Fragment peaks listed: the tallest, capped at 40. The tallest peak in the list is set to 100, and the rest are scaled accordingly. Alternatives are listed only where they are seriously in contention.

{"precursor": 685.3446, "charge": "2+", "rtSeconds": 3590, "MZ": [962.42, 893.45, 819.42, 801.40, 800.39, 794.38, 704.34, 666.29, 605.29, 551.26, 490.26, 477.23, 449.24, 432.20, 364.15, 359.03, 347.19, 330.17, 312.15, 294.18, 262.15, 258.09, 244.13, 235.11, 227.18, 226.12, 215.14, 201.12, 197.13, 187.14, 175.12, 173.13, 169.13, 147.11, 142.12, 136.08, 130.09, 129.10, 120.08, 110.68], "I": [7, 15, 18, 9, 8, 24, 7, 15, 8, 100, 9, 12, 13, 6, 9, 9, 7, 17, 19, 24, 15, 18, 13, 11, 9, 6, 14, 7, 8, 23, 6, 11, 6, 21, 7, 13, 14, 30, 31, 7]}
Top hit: LTDFVKDPC(+57.02)FK (very strong, 99%)
Precursor mass error: -0.1 ppm | Intensity explained: 74% | Cleavages seen: 8 of 10 | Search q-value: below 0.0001 | Protein match: 26S proteasome non-ATPase regulatory subunit 13 (psmd13, A0A8C4I254) | Protein positions: 43-53 | Order not shown by the fragments: L1-T2, P8-C9
Fragment ions: imm F at 120.08; y1-18 at 129.10; y1-17 at 130.09; y1 at 147.11; a2 at 187.14; b2-18 at 197.13; b2 at 215.14; int KD at 244.13; int PC(+57.02) at 258.09; y2 at 294.18; b3-18 at 312.15; b3 at 330.17; int TDF at 364.15; a4 at 449.24; b4 at 477.23; int DFVK at 490.26; y4 at 551.26; y5 at 666.29; y6 at 794.38; b7 at 819.42; y7 at 893.45

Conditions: The sample under study is from Dicentrarchus labrax. Recorded for this sample: material: liver; time: 85 days of feeding. Digestion protease: trypsin. Instrument: Q Exactive.